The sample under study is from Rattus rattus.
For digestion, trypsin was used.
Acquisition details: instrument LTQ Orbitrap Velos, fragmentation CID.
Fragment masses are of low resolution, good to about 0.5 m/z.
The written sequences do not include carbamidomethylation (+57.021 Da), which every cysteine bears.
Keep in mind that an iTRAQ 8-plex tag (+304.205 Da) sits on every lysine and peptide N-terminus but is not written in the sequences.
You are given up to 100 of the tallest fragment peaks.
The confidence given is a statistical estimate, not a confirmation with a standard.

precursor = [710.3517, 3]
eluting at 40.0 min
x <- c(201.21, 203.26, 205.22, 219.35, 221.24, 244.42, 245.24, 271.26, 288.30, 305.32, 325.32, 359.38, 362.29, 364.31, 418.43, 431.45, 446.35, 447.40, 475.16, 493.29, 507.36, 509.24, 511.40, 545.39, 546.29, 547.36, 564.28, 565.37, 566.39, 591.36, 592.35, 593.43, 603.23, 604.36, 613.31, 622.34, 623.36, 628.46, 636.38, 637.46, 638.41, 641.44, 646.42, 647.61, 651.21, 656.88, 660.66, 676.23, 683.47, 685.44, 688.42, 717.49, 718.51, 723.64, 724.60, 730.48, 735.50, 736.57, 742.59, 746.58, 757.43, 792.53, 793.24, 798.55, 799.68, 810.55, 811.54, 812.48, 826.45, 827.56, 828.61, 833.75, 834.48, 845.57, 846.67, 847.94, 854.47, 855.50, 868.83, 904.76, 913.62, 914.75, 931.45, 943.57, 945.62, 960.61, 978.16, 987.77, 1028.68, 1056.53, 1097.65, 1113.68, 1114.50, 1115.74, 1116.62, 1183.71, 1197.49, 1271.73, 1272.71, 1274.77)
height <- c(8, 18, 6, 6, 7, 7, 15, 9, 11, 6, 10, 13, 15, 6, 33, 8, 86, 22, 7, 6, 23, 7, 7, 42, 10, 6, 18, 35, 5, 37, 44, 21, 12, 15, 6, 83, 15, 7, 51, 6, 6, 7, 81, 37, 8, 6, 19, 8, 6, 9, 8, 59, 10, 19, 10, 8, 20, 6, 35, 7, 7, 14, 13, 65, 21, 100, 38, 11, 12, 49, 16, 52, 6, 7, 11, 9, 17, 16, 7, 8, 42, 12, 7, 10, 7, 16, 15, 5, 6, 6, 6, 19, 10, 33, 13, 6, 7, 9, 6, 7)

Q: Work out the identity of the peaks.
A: 288.30: y(2) +LR, 359.38: y(3) +A, 446.35: y(4) +S, 545.39: y(5) +V, 646.42: y(6) +T, 717.49: y(7) +A, 845.57: y(8) +Q, 960.61: y(9) +D, 660.66: y(12)^2 +PDM[+15.9949], 418.43: b(1) +I, 565.37: b(2) +M[+15.9949], 636.38: b(3) +A, 362.29: b(4)^2 +S, 810.55: b(5) +S, 742.59: b(11)^2, 793.24: b(12)^2 +T, 978.16: b(16)^2, 271.26: y(2)-17, 628.46: y(6)-18, 943.57: y(9)-17, 792.53: b(5)-18, 833.75: b(13)-18^2, 447.40: y(4)+i, 546.29: y(5)+i, 566.39: b(2)+i, 637.46: b(3)+i, 647.61: y(6)+i, 718.51: y(7)+i, 811.54: b(5)+i

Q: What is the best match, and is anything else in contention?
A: IM[+15.9949]ASSPDM[+15.9949]DQATVSALR (almost certain, 99%)

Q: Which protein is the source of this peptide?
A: Pyrroline-5-carboxylate reductase (Pycr1, A0ABK0LMJ1, Rattus norvegicus), residues 104 to 120.

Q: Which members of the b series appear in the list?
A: b1, b2, b3, b4, b5, b11, b12 and b16.